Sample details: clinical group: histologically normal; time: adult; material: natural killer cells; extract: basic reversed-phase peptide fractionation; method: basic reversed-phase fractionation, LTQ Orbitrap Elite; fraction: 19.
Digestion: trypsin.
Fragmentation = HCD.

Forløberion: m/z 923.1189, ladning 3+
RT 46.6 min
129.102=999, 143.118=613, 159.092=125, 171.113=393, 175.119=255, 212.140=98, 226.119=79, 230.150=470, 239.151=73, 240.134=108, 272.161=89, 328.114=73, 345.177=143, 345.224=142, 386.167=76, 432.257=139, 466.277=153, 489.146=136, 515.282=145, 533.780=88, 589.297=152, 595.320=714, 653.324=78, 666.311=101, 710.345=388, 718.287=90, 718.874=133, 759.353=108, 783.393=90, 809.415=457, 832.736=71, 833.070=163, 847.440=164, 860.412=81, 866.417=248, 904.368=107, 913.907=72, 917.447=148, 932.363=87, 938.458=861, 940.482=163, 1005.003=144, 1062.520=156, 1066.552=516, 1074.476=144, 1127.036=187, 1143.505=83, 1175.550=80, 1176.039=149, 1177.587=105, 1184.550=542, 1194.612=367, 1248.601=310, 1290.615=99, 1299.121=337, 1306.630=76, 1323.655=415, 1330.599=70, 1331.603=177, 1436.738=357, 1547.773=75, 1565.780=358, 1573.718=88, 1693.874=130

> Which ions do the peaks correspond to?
{"y1 +R": 175.119, "y3 +GL": 345.224, "y4 +S": 432.257, "y5 +Y": 595.320, "y6 +D": 710.345, "y7 +V": 809.415, "y8 +E": 938.458, "y9 +K": 1066.552, "y9(2+)": 533.780, "y10 +Q": 1194.612, "y11 +E": 1323.655, "y12 +L": 1436.738, "y12(2+)": 718.874, "y13 +E": 1565.780, "y13(2+)": 783.393, "y14 +K": 1693.874, "y14(2+)": 847.440, "y15(2+) +W": 940.482, "y16(2+) +E": 1005.003, "y17(2+) +D": 1062.520, "y18(2+) +E": 1127.036, "y19(2+) +D": 1184.550, "y20(2+) +K": 1248.601, "y20(3+)": 832.736, "y21(2+) +T": 1299.121, "y21(3+)": 866.417, "b2 +AV": 171.113, "b3 +T": 272.161, "b5 +KD": 515.282, "b7 +ED": 759.353, "b9 +EW": 1074.476, "b11 +KE": 1331.603, "b11(2+)": 666.311, "y10-NH3": 1177.587, "y10-NH3(2+)": 589.297, "y11-NH3": 1306.630, "y11-H2O(2+)": 653.324, "y13-H2O": 1547.773, "y19-H2O(2+)": 1175.550, "y19-NH3(2+)": 1176.039, "y21-NH3(2+)": 1290.615, "a2": 143.118, "parent-NH3(3+)": 917.447, "int TK-H2O": 212.140, "int TK": 230.150, "int TKD": 345.177, "int DEDE": 489.146, "immonium W": 159.092, "y20(3+)+i": 833.070}

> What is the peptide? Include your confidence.
AVTKDEDEWKELEQKEVDYSGLR [very strong]